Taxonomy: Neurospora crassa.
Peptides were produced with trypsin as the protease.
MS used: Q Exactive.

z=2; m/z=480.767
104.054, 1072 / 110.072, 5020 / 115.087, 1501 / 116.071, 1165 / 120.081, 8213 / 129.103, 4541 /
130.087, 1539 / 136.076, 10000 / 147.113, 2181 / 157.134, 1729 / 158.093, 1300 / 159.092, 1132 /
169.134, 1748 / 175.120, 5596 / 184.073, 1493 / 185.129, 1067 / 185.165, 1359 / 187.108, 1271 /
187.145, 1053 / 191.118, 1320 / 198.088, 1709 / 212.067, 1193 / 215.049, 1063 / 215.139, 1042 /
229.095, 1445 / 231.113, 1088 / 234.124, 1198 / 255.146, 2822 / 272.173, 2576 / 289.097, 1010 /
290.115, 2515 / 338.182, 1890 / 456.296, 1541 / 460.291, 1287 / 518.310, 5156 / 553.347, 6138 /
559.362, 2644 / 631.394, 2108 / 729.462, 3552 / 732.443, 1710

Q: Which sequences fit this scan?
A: NNTIFVPR [high]

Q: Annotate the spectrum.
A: imm F (120.081) | y1-NH3 (158.093) | y1 (175.120) | b2-NH3 (212.067) | b2 (229.095) | y2-NH3 (255.146) | y2 (272.173) | y4 (518.310) | y5 (631.394) | y6 (732.443)

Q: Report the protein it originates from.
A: GCS light chain (NCU04596, A3RNH5), residues 98 to 105.

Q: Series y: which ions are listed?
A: y1, y2, y4, y5 and y6.